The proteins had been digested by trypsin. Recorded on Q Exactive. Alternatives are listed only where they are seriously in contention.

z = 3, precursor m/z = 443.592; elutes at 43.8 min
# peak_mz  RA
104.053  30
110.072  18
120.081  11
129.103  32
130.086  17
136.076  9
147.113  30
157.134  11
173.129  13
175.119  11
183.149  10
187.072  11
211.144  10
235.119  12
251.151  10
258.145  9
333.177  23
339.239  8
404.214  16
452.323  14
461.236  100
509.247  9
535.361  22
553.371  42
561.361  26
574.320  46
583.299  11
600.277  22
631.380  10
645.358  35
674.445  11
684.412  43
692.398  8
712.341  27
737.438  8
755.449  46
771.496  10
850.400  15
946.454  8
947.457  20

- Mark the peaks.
  y1+ (147.113), y3+ (333.177), y4+ (404.214), y5+ (461.236), y6+ (574.320), y7+ (645.358), b3+ (339.239), b4+ (452.323), b5+ (553.371), b6+ (684.412), b7+ (755.449), y1-H2O+ (129.103), y1-NH3+ (130.086), y2-H2O+ (258.145), b5-H2O+ (535.361), b7-H2O+ (737.438), internal PL-CO (183.149), internal GE (187.072), internal PL (211.144), immonium M (104.053)

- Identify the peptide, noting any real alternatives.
    KPLLTMALGAGEK: secure, 99%

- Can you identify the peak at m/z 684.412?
  The annotation at m/z 684.412 is b6+, which stands for the first 6 residues (KPLLTM), charge 1+.